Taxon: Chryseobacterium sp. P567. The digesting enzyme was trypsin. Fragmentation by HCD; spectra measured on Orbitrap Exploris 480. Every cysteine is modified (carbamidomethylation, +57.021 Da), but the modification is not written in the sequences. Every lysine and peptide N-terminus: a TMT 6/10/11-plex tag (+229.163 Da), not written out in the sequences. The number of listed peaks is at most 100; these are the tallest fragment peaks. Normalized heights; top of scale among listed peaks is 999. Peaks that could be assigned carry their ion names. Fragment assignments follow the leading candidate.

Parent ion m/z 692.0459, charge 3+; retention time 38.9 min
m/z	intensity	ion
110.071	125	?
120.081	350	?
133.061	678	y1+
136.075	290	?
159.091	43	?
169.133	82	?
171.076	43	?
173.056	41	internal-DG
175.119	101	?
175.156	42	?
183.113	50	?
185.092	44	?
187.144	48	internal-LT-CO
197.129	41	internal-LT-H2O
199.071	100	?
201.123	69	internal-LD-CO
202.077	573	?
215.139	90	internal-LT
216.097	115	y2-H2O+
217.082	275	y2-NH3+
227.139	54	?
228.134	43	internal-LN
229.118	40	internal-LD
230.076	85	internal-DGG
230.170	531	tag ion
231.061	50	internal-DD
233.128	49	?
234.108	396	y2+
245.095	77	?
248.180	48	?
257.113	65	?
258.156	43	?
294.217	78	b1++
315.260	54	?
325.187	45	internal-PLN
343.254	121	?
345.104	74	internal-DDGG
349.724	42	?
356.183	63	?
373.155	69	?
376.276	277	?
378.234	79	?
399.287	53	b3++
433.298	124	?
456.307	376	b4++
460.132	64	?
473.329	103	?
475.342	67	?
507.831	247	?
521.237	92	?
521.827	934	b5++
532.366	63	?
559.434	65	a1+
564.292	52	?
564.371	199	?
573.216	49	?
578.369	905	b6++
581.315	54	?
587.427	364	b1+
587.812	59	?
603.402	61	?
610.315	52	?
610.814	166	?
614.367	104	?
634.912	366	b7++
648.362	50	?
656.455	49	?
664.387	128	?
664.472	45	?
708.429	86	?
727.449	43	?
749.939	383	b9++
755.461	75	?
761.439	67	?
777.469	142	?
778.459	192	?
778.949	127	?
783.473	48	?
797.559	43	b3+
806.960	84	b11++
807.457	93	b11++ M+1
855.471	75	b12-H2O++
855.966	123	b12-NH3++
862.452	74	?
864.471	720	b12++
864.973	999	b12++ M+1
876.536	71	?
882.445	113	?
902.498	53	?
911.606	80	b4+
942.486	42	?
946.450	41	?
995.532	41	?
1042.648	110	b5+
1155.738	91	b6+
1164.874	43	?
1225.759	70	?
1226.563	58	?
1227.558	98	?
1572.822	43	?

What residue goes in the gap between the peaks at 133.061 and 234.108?
Observed 101.047, residue mass 101.048, matched to threonine (T).

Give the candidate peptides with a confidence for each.
KPLNMILDDGGDLTN
Assignment confidence: 0.99

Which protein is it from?
Adenosylhomocysteinase (ahcY, A0AAD1DUZ9, Chryseobacterium indologenes), residues 128 to 142; the same sequence is also encoded elsewhere (other genes: 1).

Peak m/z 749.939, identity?
The peak at m/z 749.939 comes from b9++, that is, the first 9 residues (KPLNMILDD), charge 2+.